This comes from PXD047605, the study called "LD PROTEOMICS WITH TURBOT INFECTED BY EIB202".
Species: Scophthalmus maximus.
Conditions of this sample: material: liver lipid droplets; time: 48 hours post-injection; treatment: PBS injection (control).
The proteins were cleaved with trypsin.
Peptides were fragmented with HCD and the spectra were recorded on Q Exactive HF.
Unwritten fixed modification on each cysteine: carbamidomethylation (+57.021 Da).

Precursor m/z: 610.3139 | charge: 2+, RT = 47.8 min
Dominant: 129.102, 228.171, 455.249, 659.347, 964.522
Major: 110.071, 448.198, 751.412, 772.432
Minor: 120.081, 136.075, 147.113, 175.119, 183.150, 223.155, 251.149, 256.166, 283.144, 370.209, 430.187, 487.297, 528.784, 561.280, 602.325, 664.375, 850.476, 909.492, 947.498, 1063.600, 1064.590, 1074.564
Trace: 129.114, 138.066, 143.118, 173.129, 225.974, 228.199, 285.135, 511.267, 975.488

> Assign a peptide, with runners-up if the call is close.
YFHLGDALQR
Probability: 99%
Other candidates: -

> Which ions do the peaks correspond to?
175.119 y(1) +R, 487.297 y(4) +ALQ, 602.325 y(5) +D, 659.347 y(6) +G, 772.432 y(7) +L, 909.492 y(8) +H, 455.249 y(8)²⁺, 528.784 y(9)²⁺ +F, 448.198 b(3) +YFH, 561.280 b(4) +L, 430.187 b(3)-H2O, 283.144 a(2), 223.155 internal HL-CO, 251.149 internal HL, 285.135 internal FH, 110.071 immonium H, 120.081 immonium F, 129.114 immonium R, 136.075 immonium Y

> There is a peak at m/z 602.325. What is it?
The peak at m/z 602.325 is the ion y(5), which here means the last 5 residues (DALQR), charge 1+.

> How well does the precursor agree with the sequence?
Against the calculated m/z of 610.3146, the error is -1.1 ppm.

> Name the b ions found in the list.
b3 and b4.

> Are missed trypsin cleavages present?
Missed sites: 0.